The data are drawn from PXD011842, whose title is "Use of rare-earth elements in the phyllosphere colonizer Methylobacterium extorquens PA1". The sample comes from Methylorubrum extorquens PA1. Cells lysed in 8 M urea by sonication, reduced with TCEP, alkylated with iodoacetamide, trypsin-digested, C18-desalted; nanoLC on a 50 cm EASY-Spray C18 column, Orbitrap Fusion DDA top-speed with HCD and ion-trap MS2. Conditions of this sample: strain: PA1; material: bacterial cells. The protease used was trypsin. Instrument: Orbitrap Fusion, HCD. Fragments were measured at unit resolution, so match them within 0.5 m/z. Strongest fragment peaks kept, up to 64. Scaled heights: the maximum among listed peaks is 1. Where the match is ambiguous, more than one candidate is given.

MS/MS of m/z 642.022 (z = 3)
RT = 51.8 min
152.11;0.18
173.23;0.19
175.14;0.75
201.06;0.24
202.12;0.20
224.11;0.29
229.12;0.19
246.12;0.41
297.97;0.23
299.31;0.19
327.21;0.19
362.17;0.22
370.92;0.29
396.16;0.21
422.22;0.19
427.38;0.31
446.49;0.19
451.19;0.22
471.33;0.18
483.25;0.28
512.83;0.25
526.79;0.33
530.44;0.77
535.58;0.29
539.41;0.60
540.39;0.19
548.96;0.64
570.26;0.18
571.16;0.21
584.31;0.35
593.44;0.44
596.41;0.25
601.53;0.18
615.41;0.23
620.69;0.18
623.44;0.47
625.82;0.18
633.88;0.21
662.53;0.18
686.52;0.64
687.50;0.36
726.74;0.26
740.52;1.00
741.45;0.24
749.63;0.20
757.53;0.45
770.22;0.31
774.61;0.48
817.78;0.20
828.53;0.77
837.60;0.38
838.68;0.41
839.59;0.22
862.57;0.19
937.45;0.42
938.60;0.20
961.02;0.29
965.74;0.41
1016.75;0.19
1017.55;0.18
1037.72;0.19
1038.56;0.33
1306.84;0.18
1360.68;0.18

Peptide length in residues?
20 amino acid residues.

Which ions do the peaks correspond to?
y(1) 175.14, y(2)-NH3 229.12, y(2) 246.12, a(3) 299.31, b(3) 327.21, b(8)++ 370.92, b(11)++ 483.25, b(5) 539.41, b(5) 13C 540.39, b(12)++ 548.96, b(13)++ 584.31, b(6) 596.41, y(5) 615.41, y(6) 686.52, y(6) 13C 687.50, b(8) 740.52, b(8) 13C 741.45, y(7) 757.53, b(17)-H2O++ 774.61, y(8) 828.53, b(9) 837.60, b(11) 965.74

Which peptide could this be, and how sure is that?
RVAVIGSGPAGMAAAQQLAR
Confidence: 0.99

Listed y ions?
y1, y2, y5, y6, y7 and y8.

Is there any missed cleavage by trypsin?
Missed cleavage count: 1; located after R1.